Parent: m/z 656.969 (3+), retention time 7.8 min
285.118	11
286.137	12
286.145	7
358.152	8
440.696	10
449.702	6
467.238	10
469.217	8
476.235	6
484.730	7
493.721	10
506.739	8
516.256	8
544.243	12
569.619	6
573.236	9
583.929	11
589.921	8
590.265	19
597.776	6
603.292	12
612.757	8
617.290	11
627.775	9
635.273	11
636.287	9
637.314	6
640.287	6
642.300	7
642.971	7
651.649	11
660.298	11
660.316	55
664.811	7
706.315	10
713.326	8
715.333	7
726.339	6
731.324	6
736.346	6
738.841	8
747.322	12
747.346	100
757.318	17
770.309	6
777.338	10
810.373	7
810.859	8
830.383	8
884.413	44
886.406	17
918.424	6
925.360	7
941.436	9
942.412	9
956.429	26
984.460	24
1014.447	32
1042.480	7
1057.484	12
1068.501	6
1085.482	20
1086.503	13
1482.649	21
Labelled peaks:
ion	m/z
y4	603.292
y5	660.316
y6	747.346
y7	884.413
y13^2+	664.811
y14^2+	713.326
y15^2+	810.373
b4	544.243
b10	1014.447
b11	1085.482
y2-NH3	286.145
y8-H2O^2+	469.217
Top candidate: TTFH(cam)PAGSSAAHSGHYQR
Match probability: 0.35
Other possibilities: (cam)-TTFHPAGSSAAHSGHYQR (0.05)

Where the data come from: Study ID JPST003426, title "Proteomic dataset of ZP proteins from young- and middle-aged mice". Sample source (organism): Mus musculus. Sample details: material: zona pellucida from MII oocytes. Digest: trypsin.